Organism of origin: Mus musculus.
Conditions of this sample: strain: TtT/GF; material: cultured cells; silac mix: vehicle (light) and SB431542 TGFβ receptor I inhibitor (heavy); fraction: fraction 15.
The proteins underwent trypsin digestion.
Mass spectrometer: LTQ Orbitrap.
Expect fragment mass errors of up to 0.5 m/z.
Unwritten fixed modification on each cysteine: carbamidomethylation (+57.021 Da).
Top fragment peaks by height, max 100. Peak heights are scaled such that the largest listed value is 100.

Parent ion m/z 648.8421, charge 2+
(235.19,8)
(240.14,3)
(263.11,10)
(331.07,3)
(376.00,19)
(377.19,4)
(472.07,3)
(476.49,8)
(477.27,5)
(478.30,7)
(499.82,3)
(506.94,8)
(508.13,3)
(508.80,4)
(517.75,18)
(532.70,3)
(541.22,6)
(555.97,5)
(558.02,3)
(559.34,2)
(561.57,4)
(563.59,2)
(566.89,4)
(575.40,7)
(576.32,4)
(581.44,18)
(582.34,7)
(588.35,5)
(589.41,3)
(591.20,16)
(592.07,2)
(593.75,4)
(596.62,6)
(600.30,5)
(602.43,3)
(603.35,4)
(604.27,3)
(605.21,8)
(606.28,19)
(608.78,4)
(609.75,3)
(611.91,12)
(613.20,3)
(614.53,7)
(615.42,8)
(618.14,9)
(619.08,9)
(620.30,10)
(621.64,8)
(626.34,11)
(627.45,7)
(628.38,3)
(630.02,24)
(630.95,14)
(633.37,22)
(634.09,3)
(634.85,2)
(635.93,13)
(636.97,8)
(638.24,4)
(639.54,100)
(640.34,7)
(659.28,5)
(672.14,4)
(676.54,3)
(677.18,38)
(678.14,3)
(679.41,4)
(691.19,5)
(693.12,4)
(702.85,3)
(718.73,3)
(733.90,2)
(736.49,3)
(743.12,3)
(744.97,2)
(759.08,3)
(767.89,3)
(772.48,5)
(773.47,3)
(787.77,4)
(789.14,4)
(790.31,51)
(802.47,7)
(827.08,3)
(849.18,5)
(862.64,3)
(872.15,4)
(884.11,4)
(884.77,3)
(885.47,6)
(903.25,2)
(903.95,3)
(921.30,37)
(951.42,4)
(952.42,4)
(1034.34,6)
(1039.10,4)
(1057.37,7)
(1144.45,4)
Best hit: DFLMLAQTHSK[Label:13C(6)] - 99%
PTMs: a heavy SILAC label on K11
Molecular formula: C51[13C]6H91N15O17S
Theoretical neutral mass: 1295.6639 Da
Intensity explained: 46%
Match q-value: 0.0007
Organism: Mus musculus
Order not fixed by the main ion series: Q7-H9
What each peak is:
ion	m/z
y2	240.14
y5	606.28
y6	677.18
y7	790.31
y8	921.30
y9	1034.34
y9²⁺	517.75
y10²⁺	591.20
b2	263.11
b3	376.00
b4	506.94
b5	620.30
b6	691.19
b9	1057.37
b10	1144.45
y6-H2O	659.28
a2	235.19
prec-H2O²⁺	639.54
b4+i	508.13
y6+i	678.14